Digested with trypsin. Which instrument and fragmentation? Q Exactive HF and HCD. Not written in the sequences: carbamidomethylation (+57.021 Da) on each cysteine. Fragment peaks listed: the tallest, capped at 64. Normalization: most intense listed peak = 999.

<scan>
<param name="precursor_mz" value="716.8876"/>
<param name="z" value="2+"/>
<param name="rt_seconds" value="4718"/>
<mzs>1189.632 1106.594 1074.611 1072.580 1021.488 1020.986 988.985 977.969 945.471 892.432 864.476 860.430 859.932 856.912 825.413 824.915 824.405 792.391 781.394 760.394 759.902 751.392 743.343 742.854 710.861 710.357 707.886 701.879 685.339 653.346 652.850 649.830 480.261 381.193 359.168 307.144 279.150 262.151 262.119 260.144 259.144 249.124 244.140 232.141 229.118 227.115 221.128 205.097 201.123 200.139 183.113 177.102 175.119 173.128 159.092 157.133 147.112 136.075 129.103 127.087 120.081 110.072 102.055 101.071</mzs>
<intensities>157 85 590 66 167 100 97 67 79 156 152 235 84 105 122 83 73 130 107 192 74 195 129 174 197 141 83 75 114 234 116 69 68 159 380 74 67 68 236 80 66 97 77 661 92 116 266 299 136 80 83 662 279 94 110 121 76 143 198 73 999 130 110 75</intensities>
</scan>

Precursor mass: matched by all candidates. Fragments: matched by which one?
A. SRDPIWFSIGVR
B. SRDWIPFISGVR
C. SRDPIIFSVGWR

C (SRDPIIFSVGWR).

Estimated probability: 0.99
Assigned peaks:
175.119 → y1
751.392 → y6
864.476 → y7
1074.611 → y9
1189.632 → y10
244.140 → b2
359.168 → b3
1072.580 → b10
227.115 → b2-NH3
707.886 → parent-H2O++
120.081 → imm. F
159.092 → imm. W